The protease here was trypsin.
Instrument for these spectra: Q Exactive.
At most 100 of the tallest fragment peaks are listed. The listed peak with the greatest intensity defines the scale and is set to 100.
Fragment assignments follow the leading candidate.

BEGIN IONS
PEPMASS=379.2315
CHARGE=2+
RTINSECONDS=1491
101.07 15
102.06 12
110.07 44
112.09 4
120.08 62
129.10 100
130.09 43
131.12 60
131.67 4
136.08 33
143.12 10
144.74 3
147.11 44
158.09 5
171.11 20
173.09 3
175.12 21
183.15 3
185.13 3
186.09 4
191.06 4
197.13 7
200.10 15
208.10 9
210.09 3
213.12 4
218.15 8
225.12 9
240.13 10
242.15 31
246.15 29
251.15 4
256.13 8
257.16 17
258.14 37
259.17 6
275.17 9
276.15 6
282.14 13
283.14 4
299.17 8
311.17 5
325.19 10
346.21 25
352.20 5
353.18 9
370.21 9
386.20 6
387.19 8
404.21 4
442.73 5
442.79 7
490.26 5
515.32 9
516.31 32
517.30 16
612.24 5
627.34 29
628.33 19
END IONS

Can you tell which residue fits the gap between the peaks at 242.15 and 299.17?
The residue mass of glycine (G) is 57.02, which matches the gap of 57.02.

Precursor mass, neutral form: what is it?
Neutral mass = 2 × (m/z − 1.00728) = 756.448 Da.

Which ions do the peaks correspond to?
129.10 = y1-18, 147.11 = y1, 130.09 = y1-17, 258.14 = y2-17, 516.31 = y5, 242.15 = b2, 627.34 = y6-17, 346.21 = y3, 257.16 = y2-18, 101.07 = Imm-Q, 282.14 = b3-17, 370.21 = int QGLA, 225.12 = b2-17, 275.17 = y2, 299.17 = b3

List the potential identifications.
LQGLAQK - 95%

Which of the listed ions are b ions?
b2 and b3.

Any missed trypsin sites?
It has none.

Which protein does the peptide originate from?
Guanylate cyclase domain-containing protein (HMPREF9195_01844, A0AA87TEE1, Treponema medium), residues 179 to 185.